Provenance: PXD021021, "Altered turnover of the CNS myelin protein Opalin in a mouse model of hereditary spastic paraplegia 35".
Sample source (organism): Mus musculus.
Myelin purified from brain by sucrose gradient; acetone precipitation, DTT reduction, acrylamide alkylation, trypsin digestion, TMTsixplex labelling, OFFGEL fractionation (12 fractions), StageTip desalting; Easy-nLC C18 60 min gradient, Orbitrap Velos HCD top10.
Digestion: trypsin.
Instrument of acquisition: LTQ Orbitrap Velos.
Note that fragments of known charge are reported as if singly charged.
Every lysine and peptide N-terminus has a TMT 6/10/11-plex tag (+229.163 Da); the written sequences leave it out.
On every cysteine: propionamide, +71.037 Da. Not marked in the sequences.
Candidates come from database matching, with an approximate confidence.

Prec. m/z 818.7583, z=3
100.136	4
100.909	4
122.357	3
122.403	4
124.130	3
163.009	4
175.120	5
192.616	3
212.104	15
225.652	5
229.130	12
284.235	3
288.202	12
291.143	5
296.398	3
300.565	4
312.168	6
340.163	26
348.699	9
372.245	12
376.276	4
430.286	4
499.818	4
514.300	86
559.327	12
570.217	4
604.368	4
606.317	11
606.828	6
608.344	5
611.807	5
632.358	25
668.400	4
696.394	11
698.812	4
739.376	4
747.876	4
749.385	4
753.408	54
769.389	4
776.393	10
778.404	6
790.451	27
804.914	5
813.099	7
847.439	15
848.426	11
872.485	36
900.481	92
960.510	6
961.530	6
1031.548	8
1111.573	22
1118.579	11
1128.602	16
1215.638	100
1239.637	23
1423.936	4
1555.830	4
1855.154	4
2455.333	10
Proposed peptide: TVEHGFPNQPSALAFDPELR 0.99
Elemental formula: C108[13C]4H169N28[15N]O33
Error: -0.5 ppm
Share of listed intensity explained: 71%
Cleavages seen: 15 of 19
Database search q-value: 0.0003
Fragment matches:
| m/z | ion |
|---|---|
| 175.120 | y1 |
| 288.202 | y2 |
| 514.300 | y4 |
| 776.393 | y6 |
| 847.439 | y7 |
| 960.510 | y8 |
| 1031.548 | y9 |
| 1118.579 | y10 |
| 1215.638 | y11 |
| 430.286 | b2 |
| 559.327 | b3 |
| 696.394 | b4 |
| 348.699 | b4 2+ |
| 753.408 | b5 |
| 900.481 | b6 |
| 1111.573 | b8 |
| 1239.637 | b9 |
| 747.876 | b12 2+ |
| 769.389 | y14-NH3 2+ |
| 611.807 | b9-NH3 2+ |
| 739.376 | b12-NH3 2+ |
| 872.485 | a6 |
| 813.099 | prec-NH3 3+ |
| 212.104 | int PN |
| 340.163 | int PNQ |